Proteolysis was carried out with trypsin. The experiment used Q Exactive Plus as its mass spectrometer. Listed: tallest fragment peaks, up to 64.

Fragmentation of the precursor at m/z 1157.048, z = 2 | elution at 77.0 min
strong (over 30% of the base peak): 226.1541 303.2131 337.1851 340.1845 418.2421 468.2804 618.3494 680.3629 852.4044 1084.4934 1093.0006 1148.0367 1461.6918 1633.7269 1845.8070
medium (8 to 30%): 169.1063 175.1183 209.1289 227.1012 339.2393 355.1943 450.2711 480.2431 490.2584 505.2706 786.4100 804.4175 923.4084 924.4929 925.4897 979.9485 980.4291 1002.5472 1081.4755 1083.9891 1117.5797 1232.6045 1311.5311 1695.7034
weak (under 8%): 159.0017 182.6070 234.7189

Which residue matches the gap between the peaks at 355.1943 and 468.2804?
A residue mass of 113.0841, that of leucine or isoleucine (L/I), matches the observed gap of 113.0861.

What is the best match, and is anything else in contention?
KPELPDGDNDDDVVADISN(+0.98)RK - 99%

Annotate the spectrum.
y2 (303.2131) | y3 (418.2421) | y4 (505.2706) | y5 (618.3494) | y7 (804.4175) | y9 (1002.5472) | y10 (1117.5797) | y11 (1232.6045) | y13 (1461.6918) | y15 (1633.7269) | y17 (1845.8070) | y17²⁺ (923.4084) | y18²⁺ (979.9485) | y20²⁺ (1093.0006) | b2 (226.1541) | b3 (355.1943) | b4 (468.2804) | b6 (680.3629) | b8 (852.4044) | b10 (1081.4755) | b12 (1311.5311) | b20²⁺ (1083.9891) | y7-H2O (786.4100) | y20-NH3²⁺ (1084.4934) | b2-NH3 (209.1289) | b3-H2O (337.1851) | b4-H2O (450.2711) | p-H2O²⁺ (1148.0367) | int(PE) (227.1012) | int(PEL) (340.1845)

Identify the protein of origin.
Scinderin (Scin, Q60604), residues 227 to 247.

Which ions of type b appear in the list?
b2, b3, b4, b6, b8, b10, b12 and b20.

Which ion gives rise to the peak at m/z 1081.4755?
The peak at m/z 1081.4755 is the ion b10, which here means the first 10 residues (KPELPDGDND), charge 1+.

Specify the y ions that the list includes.
y2, y3, y4, y5, y7, y9, y10, y11, y13, y15, y17, y18 and y20.